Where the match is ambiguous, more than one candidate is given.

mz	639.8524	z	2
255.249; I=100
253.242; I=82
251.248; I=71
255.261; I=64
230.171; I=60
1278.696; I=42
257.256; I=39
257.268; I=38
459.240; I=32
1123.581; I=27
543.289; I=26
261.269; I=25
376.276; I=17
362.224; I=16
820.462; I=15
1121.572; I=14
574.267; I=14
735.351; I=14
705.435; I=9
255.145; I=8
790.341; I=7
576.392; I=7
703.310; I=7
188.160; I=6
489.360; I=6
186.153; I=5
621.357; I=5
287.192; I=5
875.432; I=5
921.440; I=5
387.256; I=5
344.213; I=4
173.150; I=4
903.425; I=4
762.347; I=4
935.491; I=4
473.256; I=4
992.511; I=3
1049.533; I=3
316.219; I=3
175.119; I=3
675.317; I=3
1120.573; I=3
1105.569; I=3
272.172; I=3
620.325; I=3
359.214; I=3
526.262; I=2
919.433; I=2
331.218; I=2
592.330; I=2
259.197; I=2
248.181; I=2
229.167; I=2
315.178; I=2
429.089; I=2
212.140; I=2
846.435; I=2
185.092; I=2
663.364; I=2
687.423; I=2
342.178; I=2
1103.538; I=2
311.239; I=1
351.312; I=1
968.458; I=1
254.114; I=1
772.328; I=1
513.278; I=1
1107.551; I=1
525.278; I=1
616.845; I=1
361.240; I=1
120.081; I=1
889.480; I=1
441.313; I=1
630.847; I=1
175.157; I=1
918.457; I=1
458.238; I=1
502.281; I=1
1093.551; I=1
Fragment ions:
| m/z | ion |
|---|---|
| 376.276 | y1 +K[+229.1629] |
| 489.360 | y2 +L |
| 576.392 | y3 +S |
| 705.435 | y4 +E |
| 820.462 | y5 +D |
| 935.491 | y6 +N[+0.9840] |
| 992.511 | y7 +G |
| 287.192 | b1 +[+229.1629]-G |
| 344.213 | b2 +G |
| 459.240 | b3 +N[+0.9840] |
| 574.267 | b4 +D |
| 703.310 | b5 +E |
| 790.341 | b6 +S |
| 903.425 | b7 +L |
| 687.423 | y4-18 |
| 918.457 | y6-17 |
| 772.328 | b6-18 |
| 259.197 | a1 |
| 316.219 | a2 |
| 675.317 | a5 |
| 762.347 | a6 |
| 875.432 | a7 |
| 630.847 | precursor-18^2 |
| 1278.696 | precursor |
| 230.171 | intact tag |
ID: [+229.1629]-GGN[+0.9840]DESLK[+229.1629], high
Chemical formula: C48[13C]8H93N11[15N]2O20; Precursor mass error: +2.6 ppm; Intensity explained: 29%; Bond coverage: 7 of 7; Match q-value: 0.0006; Protein match: Superoxide dismutase [Cu-Zn] (A0A3Q2EED7); Species: Cyprinodon variegatus; Precursor neutral mass: 1277.690 Da

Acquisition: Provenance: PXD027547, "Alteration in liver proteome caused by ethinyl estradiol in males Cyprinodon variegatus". The sample originates from Cyprinodon variegatus. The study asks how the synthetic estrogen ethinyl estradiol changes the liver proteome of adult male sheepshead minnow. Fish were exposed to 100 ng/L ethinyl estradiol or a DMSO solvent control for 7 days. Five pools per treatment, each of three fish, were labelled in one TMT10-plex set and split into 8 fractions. Experimental condition: run type: fraction series; material: liver; sex: male; TMT mix: 5 ethinyl estradiol 100 ng/L pools and 5 solvent control (DMSO) pools; time: 7 days exposure. The peptides come from proteins digested with trypsin. The mass spectrometer was LTQ Orbitrap Elite.